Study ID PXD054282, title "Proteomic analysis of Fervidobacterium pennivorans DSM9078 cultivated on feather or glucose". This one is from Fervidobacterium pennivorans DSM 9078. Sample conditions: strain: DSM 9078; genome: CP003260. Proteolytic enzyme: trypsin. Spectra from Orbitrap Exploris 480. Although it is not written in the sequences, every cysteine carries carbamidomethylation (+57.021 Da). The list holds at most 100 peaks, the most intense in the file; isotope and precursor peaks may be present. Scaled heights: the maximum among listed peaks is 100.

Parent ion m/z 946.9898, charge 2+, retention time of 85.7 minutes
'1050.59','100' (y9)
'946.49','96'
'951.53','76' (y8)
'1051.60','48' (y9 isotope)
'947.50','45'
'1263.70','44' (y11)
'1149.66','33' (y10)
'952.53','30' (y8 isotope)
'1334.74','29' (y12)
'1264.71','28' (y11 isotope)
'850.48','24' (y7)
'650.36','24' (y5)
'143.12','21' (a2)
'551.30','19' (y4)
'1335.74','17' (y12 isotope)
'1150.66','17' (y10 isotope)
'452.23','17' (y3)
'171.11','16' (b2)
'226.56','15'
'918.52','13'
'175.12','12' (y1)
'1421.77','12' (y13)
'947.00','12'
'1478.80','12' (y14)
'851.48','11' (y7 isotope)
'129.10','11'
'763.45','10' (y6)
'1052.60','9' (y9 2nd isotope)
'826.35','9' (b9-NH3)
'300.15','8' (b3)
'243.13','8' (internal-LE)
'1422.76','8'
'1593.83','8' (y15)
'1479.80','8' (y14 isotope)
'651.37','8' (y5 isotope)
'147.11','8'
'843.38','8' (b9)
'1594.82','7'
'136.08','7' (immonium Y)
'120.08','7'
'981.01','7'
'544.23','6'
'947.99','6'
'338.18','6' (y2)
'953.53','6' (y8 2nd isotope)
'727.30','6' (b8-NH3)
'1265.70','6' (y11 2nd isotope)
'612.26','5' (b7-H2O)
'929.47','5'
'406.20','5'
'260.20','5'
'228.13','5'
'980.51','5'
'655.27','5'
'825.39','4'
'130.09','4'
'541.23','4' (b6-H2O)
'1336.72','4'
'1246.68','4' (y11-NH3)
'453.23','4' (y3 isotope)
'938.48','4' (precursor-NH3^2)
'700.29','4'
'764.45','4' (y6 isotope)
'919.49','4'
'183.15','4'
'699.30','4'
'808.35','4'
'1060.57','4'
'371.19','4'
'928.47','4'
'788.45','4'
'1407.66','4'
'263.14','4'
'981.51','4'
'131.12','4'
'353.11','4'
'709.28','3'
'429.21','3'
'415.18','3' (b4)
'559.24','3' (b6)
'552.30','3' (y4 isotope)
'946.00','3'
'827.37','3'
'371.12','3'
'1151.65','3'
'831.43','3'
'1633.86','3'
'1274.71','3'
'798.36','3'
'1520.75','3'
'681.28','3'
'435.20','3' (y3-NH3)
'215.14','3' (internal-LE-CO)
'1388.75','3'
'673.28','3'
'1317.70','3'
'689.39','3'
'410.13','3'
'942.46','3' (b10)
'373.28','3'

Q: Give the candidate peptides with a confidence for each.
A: GLEDGSANVVTSIVVNYR
Confidence: 99%

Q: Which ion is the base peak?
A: mz=1050.59; ion=y9; description=the last 9 residues (VTSIVVNYR), charge 1+